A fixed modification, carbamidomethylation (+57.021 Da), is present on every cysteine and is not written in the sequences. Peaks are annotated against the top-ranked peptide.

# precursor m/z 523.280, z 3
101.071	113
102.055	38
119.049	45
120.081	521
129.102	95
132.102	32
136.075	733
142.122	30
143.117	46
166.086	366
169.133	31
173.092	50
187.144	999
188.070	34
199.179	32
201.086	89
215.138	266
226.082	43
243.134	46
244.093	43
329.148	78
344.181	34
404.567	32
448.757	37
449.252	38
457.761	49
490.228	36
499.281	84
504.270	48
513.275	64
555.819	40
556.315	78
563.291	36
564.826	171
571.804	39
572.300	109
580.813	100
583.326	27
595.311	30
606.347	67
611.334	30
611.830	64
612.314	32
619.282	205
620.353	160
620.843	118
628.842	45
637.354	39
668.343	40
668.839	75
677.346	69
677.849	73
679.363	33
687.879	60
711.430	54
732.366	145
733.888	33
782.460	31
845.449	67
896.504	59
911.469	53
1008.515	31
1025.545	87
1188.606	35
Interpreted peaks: [(166.086, "y1 +F"), (329.148, "y2 +Y"), (911.469, "y7"), (677.346, "y11 2+"), (733.888, "y12 2+ +L"), (215.138, "b2 +TL"), (344.181, "b3 +E"), (556.315, "b10 2+"), (620.353, "b11 2+ +Q"), (668.343, "y11-H2O 2+"), (668.839, "y11-NH3 2+"), (611.334, "b11-H2O 2+"), (611.830, "b11-NH3 2+"), (187.144, "a2"), (226.082, "internal-EN-H2O"), (243.134, "internal-LE"), (244.093, "internal-EN"), (101.071, "imm(Q)"), (102.055, "imm(E)"), (120.081, "imm(F)"), (136.075, "imm(Y)"), (677.849, "y11 2+ isotope")]
Best candidate: TLENAKARLNQYF, probability 99%
Monoisotopic mass: 1566.8154 Da; Cleavages seen: 7 of 12; From protein: ATP-dependent RNA helicase A (DHX9, Q08211); Protein's organism: Homo sapiens; Precursor neutral mass: 1566.818 Da; Order not shown by the fragments: N4-K6, A7-N10

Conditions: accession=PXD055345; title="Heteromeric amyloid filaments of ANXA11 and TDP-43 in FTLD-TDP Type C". In terms of species, the sample is from Homo sapiens. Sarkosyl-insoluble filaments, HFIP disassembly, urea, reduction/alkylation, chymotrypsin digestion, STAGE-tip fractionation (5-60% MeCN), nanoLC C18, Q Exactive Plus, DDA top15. Peptides were produced with chymotrypsin as the protease. Fragmentation by HCD; spectra measured on Q Exactive Plus.